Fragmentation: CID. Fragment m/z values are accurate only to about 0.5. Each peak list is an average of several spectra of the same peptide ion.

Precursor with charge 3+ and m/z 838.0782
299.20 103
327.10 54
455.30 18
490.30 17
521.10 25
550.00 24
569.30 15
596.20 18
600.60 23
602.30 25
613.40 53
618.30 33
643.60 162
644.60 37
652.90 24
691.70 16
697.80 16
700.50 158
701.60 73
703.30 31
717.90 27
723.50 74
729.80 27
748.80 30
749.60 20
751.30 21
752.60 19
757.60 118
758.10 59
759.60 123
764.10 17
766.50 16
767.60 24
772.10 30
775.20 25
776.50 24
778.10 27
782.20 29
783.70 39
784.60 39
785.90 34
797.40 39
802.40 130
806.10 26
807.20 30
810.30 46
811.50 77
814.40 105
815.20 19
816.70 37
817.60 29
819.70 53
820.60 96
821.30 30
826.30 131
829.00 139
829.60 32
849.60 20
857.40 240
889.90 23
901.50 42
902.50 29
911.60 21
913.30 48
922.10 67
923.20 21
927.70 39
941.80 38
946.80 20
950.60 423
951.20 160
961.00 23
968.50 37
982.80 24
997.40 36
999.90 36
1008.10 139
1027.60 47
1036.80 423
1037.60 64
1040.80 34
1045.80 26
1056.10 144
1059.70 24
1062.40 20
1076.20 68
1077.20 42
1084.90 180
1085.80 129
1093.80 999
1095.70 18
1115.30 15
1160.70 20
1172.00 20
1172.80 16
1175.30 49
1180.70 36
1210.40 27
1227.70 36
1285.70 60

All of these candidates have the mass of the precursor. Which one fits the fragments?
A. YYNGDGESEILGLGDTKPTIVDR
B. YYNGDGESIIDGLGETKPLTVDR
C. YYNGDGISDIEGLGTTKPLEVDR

It's B: YYNGDGESIIDGLGETKPLTVDR. Ion matches (b and y): 13 for A, 19 for B and 16 for C.

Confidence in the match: 99%
Peak identities: 1093.80 y21++ | 1036.80 y20++ | 950.60 y18++ | 857.40 y16++ | 1084.90 y21-H2O++ or y21-NH3++ | 643.60 y12++ | 700.50 y6+ | 1008.10 y19++ | 757.60 y14++ | 814.40 y15++ | 299.20 a2+ | 701.60 y6+ isotope | 922.10 y17++ | 1285.70 y12+ | 327.10 b2+